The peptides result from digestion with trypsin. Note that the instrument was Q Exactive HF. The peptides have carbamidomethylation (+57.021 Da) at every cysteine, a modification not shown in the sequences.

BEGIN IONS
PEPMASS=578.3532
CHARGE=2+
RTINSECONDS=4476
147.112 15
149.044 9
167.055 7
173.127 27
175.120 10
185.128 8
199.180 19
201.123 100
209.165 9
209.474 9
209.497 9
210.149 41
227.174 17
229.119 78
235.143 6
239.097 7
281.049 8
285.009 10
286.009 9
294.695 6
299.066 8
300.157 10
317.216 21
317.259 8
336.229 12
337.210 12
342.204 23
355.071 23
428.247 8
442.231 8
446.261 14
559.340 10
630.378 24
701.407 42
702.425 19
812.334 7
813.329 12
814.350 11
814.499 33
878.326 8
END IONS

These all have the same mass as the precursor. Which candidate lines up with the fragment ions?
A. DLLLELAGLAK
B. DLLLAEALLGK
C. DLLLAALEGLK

(C)

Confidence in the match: almost certain, 99%
Fragment ions: [(147.112, "y1"), (317.216, "y3"), (446.261, "y4"), (559.340, "y5"), (630.378, "y6"), (701.407, "y7"), (814.499, "y8"), (229.119, "b2"), (342.204, "b3"), (428.247, "y4-H2O"), (201.123, "a2"), (185.128, "int. LA"), (199.180, "int. LL-CO"), (227.174, "int. LL"), (300.157, "int. LEG")]